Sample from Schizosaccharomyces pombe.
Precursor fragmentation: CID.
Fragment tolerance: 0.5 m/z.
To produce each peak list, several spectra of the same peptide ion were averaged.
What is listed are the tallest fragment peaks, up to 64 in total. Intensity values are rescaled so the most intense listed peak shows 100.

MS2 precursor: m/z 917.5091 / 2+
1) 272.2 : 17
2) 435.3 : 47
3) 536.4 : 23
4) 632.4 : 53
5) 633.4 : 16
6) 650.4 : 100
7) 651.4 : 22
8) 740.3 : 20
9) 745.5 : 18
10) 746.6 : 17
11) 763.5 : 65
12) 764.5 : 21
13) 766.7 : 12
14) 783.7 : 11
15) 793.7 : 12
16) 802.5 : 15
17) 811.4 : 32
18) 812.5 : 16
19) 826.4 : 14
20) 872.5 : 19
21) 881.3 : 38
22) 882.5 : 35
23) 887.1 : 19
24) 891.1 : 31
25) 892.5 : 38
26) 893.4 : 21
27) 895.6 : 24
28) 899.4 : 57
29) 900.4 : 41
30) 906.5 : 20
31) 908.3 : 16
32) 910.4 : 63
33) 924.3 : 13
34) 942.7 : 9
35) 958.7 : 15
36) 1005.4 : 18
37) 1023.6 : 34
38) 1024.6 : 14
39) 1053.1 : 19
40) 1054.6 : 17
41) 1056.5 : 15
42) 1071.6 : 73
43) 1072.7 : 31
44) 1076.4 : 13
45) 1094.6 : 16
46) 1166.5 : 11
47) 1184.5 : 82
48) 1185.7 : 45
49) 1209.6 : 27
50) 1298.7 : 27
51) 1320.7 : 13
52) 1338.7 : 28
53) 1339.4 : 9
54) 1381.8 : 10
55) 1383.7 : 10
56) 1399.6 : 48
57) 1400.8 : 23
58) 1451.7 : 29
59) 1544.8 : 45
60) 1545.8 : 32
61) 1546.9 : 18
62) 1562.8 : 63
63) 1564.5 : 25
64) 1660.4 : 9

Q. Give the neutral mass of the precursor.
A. Result 1833.004 Da; calc: (m/z − 1.00728) × 2.

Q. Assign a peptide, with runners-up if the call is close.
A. IVGILEDAIFLNTYPR, 99%

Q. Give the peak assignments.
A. 272.2 = y2 +PR, 435.3 = y3 +Y, 536.4 = y4 +T, 650.4 = y5 +N, 763.5 = y6 +L, 910.4 = y7 +F, 1023.6 = y8 +I, 1094.6 = y9 +A, 1209.6 = y10 +D, 1338.7 = y11 +E, 1451.7 = y12 +L, 740.3 = b7, 811.4 = b8 +A, 924.3 = b9 +I, 1071.6 = b10 +F, 1184.5 = b11 +L, 1298.7 = b12 +N, 1399.6 = b13 +T, 1562.8 = b14 +Y, 745.5 = y6-H2O, 1320.7 = y11-H2O, 802.5 = y14-H2O++, 906.5 = b9-H2O, 1381.8 = b13-H2O, 1544.8 = b14-H2O, 908.3 = precursor-H2O++, 651.4 = y5 isotope, 764.5 = y6 isotope, 812.5 = b8 isotope, 1024.6 = y8 isotope, 1072.7 = b10 isotope, 1185.7 = b11 isotope, 1545.8 = b14-H2O isotope

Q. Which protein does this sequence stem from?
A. Exosome complex component rrp46 (rrp46, O42894), residues 67 to 82.